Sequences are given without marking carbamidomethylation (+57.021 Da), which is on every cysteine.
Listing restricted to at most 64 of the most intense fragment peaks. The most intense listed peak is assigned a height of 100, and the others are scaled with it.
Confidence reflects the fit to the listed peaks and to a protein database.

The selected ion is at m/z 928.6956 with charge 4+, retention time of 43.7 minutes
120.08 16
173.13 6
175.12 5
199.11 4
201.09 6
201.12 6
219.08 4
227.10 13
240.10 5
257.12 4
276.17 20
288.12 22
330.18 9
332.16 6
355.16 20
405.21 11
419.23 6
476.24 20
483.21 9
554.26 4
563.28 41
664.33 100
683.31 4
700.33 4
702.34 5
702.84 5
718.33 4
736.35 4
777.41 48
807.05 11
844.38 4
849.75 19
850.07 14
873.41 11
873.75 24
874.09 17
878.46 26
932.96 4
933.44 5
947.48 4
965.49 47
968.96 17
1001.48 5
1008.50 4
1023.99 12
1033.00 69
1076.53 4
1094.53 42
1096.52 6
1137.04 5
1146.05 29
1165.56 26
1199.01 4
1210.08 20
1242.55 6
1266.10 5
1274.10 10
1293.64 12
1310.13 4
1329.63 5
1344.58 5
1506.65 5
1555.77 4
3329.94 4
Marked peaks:
  175.12 y1
  276.17 y2
  405.21 y3
  476.24 y4
  563.28 y5
  664.33 y6
  777.41 y7
  878.46 y8
  965.49 y9
  1094.53 y10
  1165.56 y11
  1293.64 y12
  201.12 b2
  419.23 b4
  736.35 b7
  968.96 b18(2+)
  1033.00 b19(2+)
  1146.05 b21(2+)
  1210.08 b22(2+)
  807.05 b22(3+)
  1274.10 b23(2+)
  849.75 b23(3+)
  873.41 b24(3+)
  947.48 y9-H2O
  1076.53 y10-H2O
  702.34 y13-H2O(2+)
  702.84 y13-NH3(2+)
  1310.13 y24-H2O(2+)
  330.18 b3-H2O
  718.33 b7-H2O
  1023.99 b19-H2O(2+)
  1137.04 b21-H2O(2+)
  173.13 a2
  199.11 internal TP
  201.09 internal AE
  227.10 internal EP
  257.12 internal QQ
  288.12 internal ASE
  355.16 internal QPE
  554.26 internal PEQQA
  120.08 immonium F
  873.75 b24(3+) isotope
Sequence: LSFASETPLEKEPHSPADQPEQQAESTLTSAETR - very strong
Mods: none
Elemental formula: C157H247N43O61
Calculated mass: 3710.7548 Da
Intensity explained: 86%
Bond coverage: 18 of 33
Source protein: Zinc finger protein 106 (ZNF106, Q9H2Y7)
Protein positions: 1314-1347
Neutral mass: 3710.753 Da
Order not shown by the fragments: L1-S2, F3-A4, S5-T7, P8-D18, P20-E21

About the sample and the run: Sample from Homo sapiens. Digestion: trypsin. Dissociation method: HCD.